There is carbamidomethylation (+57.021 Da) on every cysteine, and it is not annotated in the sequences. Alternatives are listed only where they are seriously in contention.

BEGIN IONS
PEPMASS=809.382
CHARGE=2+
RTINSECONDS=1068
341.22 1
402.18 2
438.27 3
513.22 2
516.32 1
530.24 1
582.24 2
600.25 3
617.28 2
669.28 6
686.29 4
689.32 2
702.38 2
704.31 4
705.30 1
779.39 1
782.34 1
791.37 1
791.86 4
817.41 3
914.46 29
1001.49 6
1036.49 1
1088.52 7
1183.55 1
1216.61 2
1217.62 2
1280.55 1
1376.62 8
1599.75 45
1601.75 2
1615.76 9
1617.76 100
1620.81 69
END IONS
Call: QLCQSSPN[Deamidated]GEEVLR [98%]
Mods: deamidation on N8 | Calculated monoisotopic mass: 1616.7464 Da | Backbone bonds with an ion: 8 of 13 | Measured neutral mass: 1616.749 Da
Annotated peaks: precursor = 1617.76 | y8 = 914.46 | y12 = 1376.62 | y10 = 1088.52 | y9 = 1001.49 | b6-18 = 686.29 | b6 = 704.31 | y7 = 817.41 | b5-17 = 600.25 | y6 = 702.38 | b3 = 402.18 | b5 = 617.28 | b4-17 = 513.22 | b4 = 530.24 | y4 = 516.32

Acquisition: Source species: Phytophthora nicotianae. The sample: material: zoospore flagella membrane fraction; time: zoospore stage; medium: V8 liquid medium, then 2% water agar for 7 days, zoospores released in water; extract: membrane-enriched (Mem-PER), SDS-PAGE gel band in-gel tryptic digest. The sample was digested using trypsin. The mass spectrometer used for acquisition was timsTOF Pro.